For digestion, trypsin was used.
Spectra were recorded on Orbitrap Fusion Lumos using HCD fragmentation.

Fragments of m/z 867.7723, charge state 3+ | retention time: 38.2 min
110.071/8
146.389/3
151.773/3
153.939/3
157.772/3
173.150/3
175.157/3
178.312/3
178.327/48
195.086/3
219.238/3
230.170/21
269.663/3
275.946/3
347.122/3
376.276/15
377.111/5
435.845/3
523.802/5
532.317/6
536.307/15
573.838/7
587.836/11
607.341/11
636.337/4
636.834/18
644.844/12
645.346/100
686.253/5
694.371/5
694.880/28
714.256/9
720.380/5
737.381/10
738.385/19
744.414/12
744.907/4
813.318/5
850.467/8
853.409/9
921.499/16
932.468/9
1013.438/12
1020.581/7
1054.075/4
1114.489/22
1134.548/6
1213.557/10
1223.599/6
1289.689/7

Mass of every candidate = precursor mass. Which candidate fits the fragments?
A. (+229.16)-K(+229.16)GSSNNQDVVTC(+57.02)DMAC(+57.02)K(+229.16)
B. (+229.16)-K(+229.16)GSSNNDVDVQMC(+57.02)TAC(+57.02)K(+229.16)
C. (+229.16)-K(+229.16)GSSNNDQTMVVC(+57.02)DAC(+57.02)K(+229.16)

Which one? A, (+229.16)-K(+229.16)GSSNNQDVVTC(+57.02)DMAC(+57.02)K(+229.16).

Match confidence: almost certain
Peak annotations:
  376.28 y1
  536.31 y2
  607.34 y3
  738.39 y4
  853.41 y5
  1013.44 y6
  1114.49 y7
  1213.56 y8
  523.80 b6++
  587.84 b7++
  1289.69 b8
  645.35 b8++
  694.88 b9++
  744.41 b10++
  932.47 b13++
  636.34 b8-H2O++
  636.83 b8-NH3++
  377.11 internal-TC(+57.02)D
  230.17 cleaved tag